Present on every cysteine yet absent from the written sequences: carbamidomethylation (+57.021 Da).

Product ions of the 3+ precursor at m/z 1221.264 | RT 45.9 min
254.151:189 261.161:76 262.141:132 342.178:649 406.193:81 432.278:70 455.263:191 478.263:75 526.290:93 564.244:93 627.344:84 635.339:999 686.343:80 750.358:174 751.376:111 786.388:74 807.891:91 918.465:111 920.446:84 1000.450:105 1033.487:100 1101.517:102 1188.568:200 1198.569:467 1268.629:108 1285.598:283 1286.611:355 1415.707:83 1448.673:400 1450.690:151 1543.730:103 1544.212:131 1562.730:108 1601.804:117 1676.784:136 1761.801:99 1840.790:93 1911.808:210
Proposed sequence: NNLIATGGNDGQLFITDIENLYSPTSYDPYLDK 0.90
Molecular formula: C163H245N39O57
Share of listed intensity explained: 68%
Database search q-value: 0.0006
Neutral mass: 3660.770 Da
Fragment ions: 261.161 (int. LF), 262.141 (y2), 342.178 (b3), 455.263 (b4), 526.290 (b5), 627.344 (b6), 635.339 (y5), 750.358 (y6), 1000.450 (y8), 1101.517 (y9), 1188.568 (y20-18^2), 1198.569 (y10), 1268.629 (b13), 1285.598 (y11), 1286.611 (y11 iso1), 1415.707 (b14), 1448.673 (y12), 1543.730 (y13-18)

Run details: Peptides were generated by digestion with trypsin. The spectra were recorded with HCD fragmentation.